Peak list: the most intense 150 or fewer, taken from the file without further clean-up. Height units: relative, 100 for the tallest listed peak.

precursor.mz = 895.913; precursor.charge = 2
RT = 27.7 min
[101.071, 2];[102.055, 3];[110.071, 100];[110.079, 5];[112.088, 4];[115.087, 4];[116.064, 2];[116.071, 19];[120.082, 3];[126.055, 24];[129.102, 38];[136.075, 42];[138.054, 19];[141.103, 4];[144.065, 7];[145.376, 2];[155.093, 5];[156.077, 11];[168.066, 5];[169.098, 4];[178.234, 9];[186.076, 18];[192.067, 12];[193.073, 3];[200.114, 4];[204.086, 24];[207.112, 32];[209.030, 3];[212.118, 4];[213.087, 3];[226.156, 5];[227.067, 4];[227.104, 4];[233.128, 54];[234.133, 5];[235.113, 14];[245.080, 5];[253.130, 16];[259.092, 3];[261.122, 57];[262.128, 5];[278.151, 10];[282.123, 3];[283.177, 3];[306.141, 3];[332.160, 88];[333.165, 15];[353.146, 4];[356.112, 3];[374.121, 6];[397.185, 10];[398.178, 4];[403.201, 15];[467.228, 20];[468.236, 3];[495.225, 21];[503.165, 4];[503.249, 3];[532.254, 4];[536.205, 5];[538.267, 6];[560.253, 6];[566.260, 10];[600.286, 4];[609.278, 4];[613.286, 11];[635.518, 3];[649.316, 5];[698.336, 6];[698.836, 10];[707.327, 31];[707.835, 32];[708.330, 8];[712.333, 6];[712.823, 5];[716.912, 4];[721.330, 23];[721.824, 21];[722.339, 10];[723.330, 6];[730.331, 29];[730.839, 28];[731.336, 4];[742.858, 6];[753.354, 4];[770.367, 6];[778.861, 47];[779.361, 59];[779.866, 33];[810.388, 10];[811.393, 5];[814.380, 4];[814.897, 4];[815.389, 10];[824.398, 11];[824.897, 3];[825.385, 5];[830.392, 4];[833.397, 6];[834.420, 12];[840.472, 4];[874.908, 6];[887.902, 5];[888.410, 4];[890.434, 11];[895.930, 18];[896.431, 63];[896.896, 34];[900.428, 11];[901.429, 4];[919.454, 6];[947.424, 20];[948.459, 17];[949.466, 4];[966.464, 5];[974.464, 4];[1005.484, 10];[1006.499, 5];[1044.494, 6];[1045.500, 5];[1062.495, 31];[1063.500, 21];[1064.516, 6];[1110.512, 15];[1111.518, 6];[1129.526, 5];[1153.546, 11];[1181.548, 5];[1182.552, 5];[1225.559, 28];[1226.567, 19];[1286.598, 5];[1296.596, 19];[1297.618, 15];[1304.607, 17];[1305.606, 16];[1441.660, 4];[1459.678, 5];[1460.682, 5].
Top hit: YAPYAYGGPKYYGSHP [99%]
PTMs: none | Bonds covered: 12 of 15 | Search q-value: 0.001 | Measured neutral mass: 1789.811 Da
Peak annotations:
  110.071 H immonium
  332.160 b3
  779.361 y14 2+ M+1
  261.122 int PY
  233.128 int PY-CO
  778.861 y14 2+
  136.075 Y immonium
  779.866 y14 2+ M+2
  207.112 a2
  1062.495 y10
  730.331 y13 2+
  1225.559 y11
  730.839 y13 2+ M+1
  721.330 y13-H2O 2+
  1063.500 y10 M+1
  495.225 b4
  467.228 a4
  1226.567 y11 M+1
  1296.596 y12
  116.071 y1
  948.459 y8
  253.130 y2
  333.165 b3 M+1
  613.286 y11 2+
  397.185 y4
  566.260 b5
  1005.484 y9
  833.397 y7-H2O
  1044.494 y10-H2O
  538.267 a5
  560.253 y5
  262.128 int PY M+1
  1459.678 y13
  226.156 int PK
  1460.682 y13 M+1
  234.133 int PY-CO M+1
  1045.500 y10-H2O M+1
  949.466 y8 M+1
  1441.660 y13-H2O
  731.336 y13 2+ M+2
  814.380 y15 2+
  169.098 int AP
  141.103 int AP-CO
  283.177 int GPK
  503.249 y9 2+
  468.236 a4 M+1

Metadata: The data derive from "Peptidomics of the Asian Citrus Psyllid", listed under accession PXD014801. Taxon: Diaphorina citri. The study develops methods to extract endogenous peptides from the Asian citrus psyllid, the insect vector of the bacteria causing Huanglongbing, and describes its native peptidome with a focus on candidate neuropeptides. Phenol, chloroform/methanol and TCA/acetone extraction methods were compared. Peptides extracted with phenol, chloroform/methanol or TCA/acetone methods, separated by centrifugal ultrafiltration, desalted, and analysed by high-resolution LC-MS/MS on an Orbitrap Fusion Lumos. Enzyme: none (no digestion step). The instrument used was Orbitrap Fusion Lumos.